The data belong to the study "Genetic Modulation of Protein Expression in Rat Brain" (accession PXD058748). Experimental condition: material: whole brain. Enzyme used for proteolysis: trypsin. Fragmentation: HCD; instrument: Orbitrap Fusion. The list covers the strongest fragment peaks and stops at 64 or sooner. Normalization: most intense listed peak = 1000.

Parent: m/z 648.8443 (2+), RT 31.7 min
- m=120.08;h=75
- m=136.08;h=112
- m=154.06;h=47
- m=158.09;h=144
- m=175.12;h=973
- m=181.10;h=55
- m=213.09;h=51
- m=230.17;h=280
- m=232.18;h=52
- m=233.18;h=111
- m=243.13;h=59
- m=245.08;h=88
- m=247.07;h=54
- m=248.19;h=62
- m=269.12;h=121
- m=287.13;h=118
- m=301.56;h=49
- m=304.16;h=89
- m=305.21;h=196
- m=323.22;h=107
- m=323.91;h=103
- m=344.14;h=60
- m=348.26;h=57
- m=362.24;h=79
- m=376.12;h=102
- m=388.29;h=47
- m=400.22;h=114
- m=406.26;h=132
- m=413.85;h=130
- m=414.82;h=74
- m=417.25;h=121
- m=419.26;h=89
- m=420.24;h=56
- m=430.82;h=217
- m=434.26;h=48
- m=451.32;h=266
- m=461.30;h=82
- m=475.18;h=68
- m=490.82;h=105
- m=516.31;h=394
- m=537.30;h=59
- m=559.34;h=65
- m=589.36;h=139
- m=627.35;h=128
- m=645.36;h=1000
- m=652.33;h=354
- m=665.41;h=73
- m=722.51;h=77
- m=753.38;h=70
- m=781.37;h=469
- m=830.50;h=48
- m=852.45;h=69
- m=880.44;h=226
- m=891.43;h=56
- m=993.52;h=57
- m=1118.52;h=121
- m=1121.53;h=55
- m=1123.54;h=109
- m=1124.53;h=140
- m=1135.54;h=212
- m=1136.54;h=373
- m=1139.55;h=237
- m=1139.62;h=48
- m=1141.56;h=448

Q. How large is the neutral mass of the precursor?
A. Take the m/z, subtract 1.00728, multiply what remains by 2, and you get 1295.674 Da.

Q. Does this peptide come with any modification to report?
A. The answer is yes: a TMTpro tag on the N-terminus.

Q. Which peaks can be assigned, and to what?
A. 175.12 (y1), 304.16 (y2), 417.25 (y3), 516.31 (y4), 645.36 (y5), 891.43 (y7), 406.26 (b1), 537.30 (b2), 652.33 (b3), 781.37 (b4), 880.44 (b5), 993.52 (b6), 158.09 (y1-NH3), 287.13 (y2-NH3), 400.22 (y3-NH3), 627.35 (y5-H2O), 753.38 (a4), 852.45 (a5), 243.13 (internal IE), 245.08 (internal DE), 247.07 (internal MD), 344.14 (internal DEV), 376.12 (internal MDE), 475.18 (internal MDEV), 305.21 (intact tag)

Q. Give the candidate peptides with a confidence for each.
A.
1) [TMTpro]-TMDEVIER, probability 0.99

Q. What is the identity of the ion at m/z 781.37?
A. m/z 781.37 = b4; the first 4 residues (TMDE), charge 1+.

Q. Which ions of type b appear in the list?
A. b1, b2, b3, b4, b5 and b6.